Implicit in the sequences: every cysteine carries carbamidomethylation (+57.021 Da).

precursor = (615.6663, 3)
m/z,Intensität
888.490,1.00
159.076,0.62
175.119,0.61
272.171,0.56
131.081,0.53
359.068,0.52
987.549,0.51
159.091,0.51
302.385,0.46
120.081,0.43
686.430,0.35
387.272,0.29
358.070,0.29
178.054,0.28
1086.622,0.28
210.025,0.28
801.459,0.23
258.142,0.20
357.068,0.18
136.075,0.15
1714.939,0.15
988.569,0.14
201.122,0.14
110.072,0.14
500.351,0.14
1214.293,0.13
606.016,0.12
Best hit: SAVTGNTQVVSDWLLVR (confident)
Molecular formula: C81H133N23O26 | Calculated mass: 1843.9792 Da | Error: -1.2 ppm | Share of listed intensity explained: 59% | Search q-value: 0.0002 | Measured neutral mass: 1843.977 Da
Marked peaks: 131.081: a2 | 159.076: b2 | 159.091: imm(W) | 175.119: y1 | 201.122: internal VT | 258.142: b3 | 387.272: y3 | 500.351: y4 | 686.430: y5 | 801.459: y6 | 888.490: y7 | 987.549: y8 | 1086.622: y9

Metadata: Cleavage enzyme: trypsin. The instrument in this experiment was Orbitrap Fusion. The peak lists were processed by MaxQuant, which moves fragments of known charge to their 1+ m/z.